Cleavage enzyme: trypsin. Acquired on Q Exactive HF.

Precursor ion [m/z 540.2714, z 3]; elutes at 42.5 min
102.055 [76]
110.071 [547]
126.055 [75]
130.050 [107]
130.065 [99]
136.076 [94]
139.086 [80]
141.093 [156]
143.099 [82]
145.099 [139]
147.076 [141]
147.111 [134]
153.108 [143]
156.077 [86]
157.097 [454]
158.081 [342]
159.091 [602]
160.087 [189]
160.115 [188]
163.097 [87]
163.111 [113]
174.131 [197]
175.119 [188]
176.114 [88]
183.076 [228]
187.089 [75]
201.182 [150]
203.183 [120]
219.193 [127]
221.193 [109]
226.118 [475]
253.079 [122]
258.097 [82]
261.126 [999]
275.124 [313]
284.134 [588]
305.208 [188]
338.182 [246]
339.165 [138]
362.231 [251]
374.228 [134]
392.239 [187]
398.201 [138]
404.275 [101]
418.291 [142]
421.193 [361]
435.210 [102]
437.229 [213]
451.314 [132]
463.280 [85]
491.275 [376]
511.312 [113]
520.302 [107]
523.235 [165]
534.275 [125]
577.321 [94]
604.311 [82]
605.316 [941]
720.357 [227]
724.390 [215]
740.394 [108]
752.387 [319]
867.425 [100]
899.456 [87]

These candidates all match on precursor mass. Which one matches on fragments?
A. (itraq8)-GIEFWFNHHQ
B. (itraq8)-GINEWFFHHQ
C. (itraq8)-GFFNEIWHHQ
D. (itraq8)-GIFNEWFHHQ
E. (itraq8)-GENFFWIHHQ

The answer is E.

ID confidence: very strong
Peaks accounted for:
* 102.055 = immonium E
* 110.071 = immonium H
* 130.050 = y1-NH3
* 147.076 = y1
* 159.091 = immonium W
* 284.134 = y2
* 362.231 = b1
* 421.193 = y3
* 437.229 = int WIH
* 463.280 = a2
* 491.275 = b2
* 534.275 = y4
* 577.321 = a3
* 605.316 = b3
* 720.357 = y5
* 724.390 = a4
* 752.387 = b4
* 867.425 = y6
* 899.456 = b5